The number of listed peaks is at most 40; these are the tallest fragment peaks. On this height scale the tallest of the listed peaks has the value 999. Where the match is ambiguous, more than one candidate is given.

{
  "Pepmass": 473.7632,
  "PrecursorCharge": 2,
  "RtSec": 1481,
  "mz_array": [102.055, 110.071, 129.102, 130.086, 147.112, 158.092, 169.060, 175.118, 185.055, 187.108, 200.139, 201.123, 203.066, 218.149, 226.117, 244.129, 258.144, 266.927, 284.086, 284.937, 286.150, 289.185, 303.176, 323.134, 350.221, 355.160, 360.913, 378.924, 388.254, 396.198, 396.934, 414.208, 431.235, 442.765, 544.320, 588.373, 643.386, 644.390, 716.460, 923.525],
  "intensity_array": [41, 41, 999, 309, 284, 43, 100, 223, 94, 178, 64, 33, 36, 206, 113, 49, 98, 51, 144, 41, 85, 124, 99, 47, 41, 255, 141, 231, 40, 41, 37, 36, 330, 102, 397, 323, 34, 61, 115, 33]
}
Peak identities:
147.112: y1 +K
218.149: y2 +A
289.185: y3 +A
388.254: y4 +V
588.373: y6 +LS
716.460: y7 +K
129.102: y1-H2O
130.086: y1-NH3
200.139: y2-H2O
201.123: y2-NH3
350.221: y7-NH3 2+
203.066: a2
258.144: internal-SVA
Suggested sequence: DDKLSVAAK (99%)
Modifications: none; Chemical formula: C40H71N11O15; Theoretical neutral mass: 945.5131 Da; Explained intensity: 47%; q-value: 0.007; Protein match: Elongation factor Ts (tsf, A0AA87TEG1); Neutral mass: 945.512 Da

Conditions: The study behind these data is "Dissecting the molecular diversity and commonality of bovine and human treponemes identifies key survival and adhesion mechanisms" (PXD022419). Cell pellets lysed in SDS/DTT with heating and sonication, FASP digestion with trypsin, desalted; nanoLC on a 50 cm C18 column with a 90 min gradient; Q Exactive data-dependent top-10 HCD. Conditions of this sample: material: cell pellet. Digest: trypsin. The mass spectrometer was Q Exactive.